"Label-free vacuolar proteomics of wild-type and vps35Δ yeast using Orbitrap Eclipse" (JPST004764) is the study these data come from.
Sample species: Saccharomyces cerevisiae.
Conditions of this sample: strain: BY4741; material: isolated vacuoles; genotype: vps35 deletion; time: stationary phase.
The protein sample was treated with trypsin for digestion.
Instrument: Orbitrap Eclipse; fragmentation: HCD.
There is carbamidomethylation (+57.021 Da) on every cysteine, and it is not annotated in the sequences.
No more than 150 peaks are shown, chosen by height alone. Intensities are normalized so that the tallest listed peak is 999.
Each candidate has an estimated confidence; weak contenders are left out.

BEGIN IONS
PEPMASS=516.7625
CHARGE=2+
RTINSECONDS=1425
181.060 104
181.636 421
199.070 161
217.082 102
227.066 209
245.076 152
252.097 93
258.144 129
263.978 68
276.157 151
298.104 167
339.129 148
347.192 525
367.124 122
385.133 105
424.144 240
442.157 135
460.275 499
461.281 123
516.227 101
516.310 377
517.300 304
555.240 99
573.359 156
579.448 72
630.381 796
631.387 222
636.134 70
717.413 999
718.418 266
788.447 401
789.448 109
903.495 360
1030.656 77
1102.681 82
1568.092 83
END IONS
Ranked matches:
1. EDASGLLAEK (99%)
Monoisotopic mass: 1031.5135 Da
Intensity explained: 65%
Bond coverage: 7 of 9
Protein: Serine--tRNA ligase, cytoplasmic (SES1, P07284)
Measured neutral mass: 1031.510 Da
Residues the ladder does not order: E1-D2, E9-K10
Ions assigned: 276.157 y2 +EK, 347.192 y3 +A, 460.275 y4 +L, 573.359 y5 +L, 630.381 y6 +G, 717.413 y7 +S, 788.447 y8 +A, 245.076 b2 +ED, 258.144 y2-H2O, 227.066 b2-H2O, 298.104 b3-H2O, 385.133 b4-H2O, 442.157 b5-H2O, 555.240 b6-H2O, 217.082 a2, 461.281 y4 isotope, 631.387 y6 isotope, 718.418 y7 isotope, 789.448 y8 isotope